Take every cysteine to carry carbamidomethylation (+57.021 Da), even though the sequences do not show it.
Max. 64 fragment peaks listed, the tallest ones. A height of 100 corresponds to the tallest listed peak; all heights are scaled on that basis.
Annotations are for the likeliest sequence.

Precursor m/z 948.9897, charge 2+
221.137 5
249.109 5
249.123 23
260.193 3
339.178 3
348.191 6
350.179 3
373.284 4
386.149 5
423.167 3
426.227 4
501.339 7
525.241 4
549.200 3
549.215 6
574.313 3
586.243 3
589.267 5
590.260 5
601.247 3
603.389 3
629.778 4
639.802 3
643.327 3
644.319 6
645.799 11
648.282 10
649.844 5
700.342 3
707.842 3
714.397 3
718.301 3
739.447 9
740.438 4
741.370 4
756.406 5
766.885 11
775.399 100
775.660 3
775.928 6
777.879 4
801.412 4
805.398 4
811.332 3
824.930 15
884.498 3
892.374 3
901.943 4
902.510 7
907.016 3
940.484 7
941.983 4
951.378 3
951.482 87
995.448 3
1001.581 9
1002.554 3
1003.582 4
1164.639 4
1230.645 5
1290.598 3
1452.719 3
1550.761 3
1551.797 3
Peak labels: y2+ 260.193, y3+ 373.284, y4+ 501.339, y6+ 739.447, y7+ 902.510, y8+ 1001.581, y9+ 1164.639, y11+ 1452.719, y12++ 775.399, y13++ 824.930, b2+ 249.123, b3+ 348.191, y7-H2O+ 884.498, y9-NH3++ 574.313, y12-NH3++ 766.885, precursor-NH3++ 940.484, internal PQC 386.149, internal CYV 423.167, internal PQCY 549.215, internal PQCYV 648.282
Likeliest peptide: TFVPQCYVYHTQLIK (99%)
PTMs: only the fixed ones; Molecular formula: C89H133N21O23S; Calculated mass: 1895.9604 Da; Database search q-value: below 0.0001; Precursor neutral mass: 1895.965 Da; Stretches of unproven order: T1-F2, Q5-C6, H10-T11, I14-K15

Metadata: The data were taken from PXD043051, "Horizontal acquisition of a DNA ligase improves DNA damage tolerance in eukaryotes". Sample origin: Adineta vaga. Experimental condition: material: whole animal soluble protein extract. The peptides result from digestion with trypsin. MS used: timsTOF Pro.